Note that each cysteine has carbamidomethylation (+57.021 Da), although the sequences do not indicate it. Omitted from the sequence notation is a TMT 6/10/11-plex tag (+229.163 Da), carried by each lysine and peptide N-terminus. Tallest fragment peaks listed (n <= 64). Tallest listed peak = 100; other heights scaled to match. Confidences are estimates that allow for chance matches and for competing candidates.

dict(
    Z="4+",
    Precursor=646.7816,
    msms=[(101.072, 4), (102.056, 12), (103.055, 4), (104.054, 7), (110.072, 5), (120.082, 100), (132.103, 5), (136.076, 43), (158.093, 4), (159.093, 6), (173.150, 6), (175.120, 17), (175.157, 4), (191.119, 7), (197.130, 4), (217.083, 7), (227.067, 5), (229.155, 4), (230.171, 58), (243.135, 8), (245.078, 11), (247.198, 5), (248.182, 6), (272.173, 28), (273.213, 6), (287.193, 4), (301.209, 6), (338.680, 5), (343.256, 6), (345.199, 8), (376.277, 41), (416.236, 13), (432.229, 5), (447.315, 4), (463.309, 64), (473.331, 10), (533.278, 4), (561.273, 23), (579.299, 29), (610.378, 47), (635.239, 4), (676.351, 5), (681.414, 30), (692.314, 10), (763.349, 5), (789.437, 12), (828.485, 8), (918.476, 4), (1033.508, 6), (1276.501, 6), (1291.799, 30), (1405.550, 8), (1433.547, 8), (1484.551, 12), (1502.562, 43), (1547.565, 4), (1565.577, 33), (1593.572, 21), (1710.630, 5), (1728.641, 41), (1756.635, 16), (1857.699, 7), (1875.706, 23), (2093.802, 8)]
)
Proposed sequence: DSEMANSSNTECYFAFSK and a calcium ion in place of two protons (+37.947 Da), position not fixed by the fragments (prob. 90%)
Neutral mass: 2583.097 Da
Peak annotations:
- E immonium, 102.056
- M immonium, 104.054
- F immonium, 120.082
- Y immonium, 136.076
- int SE, 217.083
- tag ion, 230.171
- b1, 345.199
- y1, 376.277
- b2, 432.229
- y2, 463.309
- a3, 533.278
- b3, 561.273
- y3, 610.378
- y4, 681.414
- b4, 692.314
- b5, 763.349
- y5, 828.485
- a11, 1405.550
- b11, 1433.547
- a12, 1565.577
- b12, 1593.572
- a13, 1728.641
- b13, 1756.635

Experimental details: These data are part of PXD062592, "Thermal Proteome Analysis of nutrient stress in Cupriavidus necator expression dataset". organism=Cupriavidus necator H16. Conditions of this sample: strain: H16; material: cells. Protease: trypsin. The mass spectrometer used for acquisition was Q Exactive. Fragment peaks have been charge-reduced to 1+ wherever their charge could be determined.